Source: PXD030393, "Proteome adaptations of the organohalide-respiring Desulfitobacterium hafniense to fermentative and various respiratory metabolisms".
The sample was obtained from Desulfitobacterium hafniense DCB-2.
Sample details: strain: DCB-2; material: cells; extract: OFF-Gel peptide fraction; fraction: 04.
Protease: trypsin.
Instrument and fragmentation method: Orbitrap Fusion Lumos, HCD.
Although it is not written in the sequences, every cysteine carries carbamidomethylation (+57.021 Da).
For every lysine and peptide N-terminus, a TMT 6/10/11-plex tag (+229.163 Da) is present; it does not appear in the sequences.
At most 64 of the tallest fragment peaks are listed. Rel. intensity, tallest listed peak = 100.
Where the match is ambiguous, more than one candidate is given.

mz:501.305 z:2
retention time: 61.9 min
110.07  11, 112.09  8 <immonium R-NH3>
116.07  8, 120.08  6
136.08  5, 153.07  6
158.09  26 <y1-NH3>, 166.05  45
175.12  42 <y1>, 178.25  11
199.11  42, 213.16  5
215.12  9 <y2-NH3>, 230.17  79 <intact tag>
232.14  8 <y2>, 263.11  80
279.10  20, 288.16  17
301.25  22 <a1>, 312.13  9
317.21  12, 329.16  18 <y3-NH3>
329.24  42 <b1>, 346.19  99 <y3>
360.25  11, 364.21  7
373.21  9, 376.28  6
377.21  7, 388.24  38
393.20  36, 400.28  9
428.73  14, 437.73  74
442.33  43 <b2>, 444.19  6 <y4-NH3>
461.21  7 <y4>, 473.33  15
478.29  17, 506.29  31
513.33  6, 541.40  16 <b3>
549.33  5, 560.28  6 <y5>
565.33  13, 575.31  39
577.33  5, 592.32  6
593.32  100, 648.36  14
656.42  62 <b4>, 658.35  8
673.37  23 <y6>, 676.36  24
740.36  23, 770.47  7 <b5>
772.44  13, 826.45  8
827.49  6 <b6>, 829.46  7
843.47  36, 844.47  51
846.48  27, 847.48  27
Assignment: VLVDNGR (confidence 99%)
Modified residues: only the fixed ones; Formula: C40[13C]4H77N12[15N]O13; Calculated mass: 1000.5868 Da; Explained intensity: 35%; Bond coverage: 6 of 6; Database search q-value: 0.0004; Protein match: Beta-lactamase domain protein (Dhaf_2788, B8FX93); Measured neutral mass: 1000.595 Da